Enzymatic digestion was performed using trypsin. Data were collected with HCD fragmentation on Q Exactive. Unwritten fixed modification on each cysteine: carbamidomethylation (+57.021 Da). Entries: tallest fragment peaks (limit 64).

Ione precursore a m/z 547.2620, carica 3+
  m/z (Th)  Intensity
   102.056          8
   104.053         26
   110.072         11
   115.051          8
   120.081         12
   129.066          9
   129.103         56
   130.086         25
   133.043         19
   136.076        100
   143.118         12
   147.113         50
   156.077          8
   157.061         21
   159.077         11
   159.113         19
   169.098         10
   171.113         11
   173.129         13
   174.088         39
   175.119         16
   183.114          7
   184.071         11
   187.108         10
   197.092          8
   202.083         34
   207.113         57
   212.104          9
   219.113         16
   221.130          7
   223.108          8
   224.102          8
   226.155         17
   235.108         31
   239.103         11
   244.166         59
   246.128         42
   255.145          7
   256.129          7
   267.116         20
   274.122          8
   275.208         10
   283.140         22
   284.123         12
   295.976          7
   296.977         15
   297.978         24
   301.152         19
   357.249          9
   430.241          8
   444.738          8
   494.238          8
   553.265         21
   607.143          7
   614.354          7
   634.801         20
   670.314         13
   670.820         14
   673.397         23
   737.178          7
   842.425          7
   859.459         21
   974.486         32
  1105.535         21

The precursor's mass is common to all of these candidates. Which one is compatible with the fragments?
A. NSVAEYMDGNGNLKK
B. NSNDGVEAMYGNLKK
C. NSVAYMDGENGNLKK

Pick C, NSVAYMDGENGNLKK.

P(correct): 99%
Fragment annotation:
* 102.056 = imm(E)
* 104.053 = imm(M)
* 129.103 = y1-H2O
* 130.086 = y1-NH3
* 136.076 = imm(Y)
* 143.118 = VA-CO internal
* 147.113 = y1
* 159.113 = SV-CO internal
* 169.098 = SV-H2O internal
* 171.113 = VA internal
* 174.088 = a2
* 184.071 = b2-H2O
* 187.108 = SV internal
* 202.083 = b2
* 207.113 = AY-CO internal
* 235.108 = AY internal
* 275.208 = y2
* 283.140 = b3-H2O
* 284.123 = b3-NH3
* 301.152 = b3
* 430.241 = y8^2
* 553.265 = y10^2
* 634.801 = y11^2
* 670.314 = y12^2
* 670.820 = y12^2 iso1
* 673.397 = y6
* 842.425 = y8-NH3
* 859.459 = y8
* 974.486 = y9
* 1105.535 = y10